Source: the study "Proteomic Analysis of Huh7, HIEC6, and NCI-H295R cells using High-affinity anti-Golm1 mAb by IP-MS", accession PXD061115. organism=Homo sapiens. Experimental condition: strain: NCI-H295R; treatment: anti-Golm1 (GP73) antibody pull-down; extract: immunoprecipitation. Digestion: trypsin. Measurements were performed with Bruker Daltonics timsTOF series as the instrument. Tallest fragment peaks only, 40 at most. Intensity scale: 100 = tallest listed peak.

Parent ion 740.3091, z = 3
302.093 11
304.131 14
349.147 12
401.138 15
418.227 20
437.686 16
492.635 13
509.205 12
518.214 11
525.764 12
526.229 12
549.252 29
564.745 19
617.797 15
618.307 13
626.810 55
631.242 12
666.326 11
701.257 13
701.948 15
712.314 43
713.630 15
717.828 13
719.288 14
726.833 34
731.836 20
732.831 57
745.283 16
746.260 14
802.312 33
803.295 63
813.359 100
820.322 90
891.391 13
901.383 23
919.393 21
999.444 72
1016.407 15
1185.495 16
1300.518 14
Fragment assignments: 813.36 = y7, 820.32 = b7, 999.44 = y8, 803.30 = b7-NH3, 712.31 = y6, 802.31 = b7-H2O, 549.25 = y5, 901.38 = b8-H2O, 919.39 = b8, 564.75 = y9(2+), 745.28 = b6-H2O, 1185.50 = y10, 1016.41 = b9-H2O, 746.26 = b6-NH3, 1300.52 = y11, 891.39 = a8, 349.15 = b2, 631.24 = b5-H2O
Hits:
1. [+57.0215]-QYANDNGVDGEWTYDDATK	60%
2. QYAND[+57.0215]NGVDGEWTYDDATK	5%
The fragments leave the site open.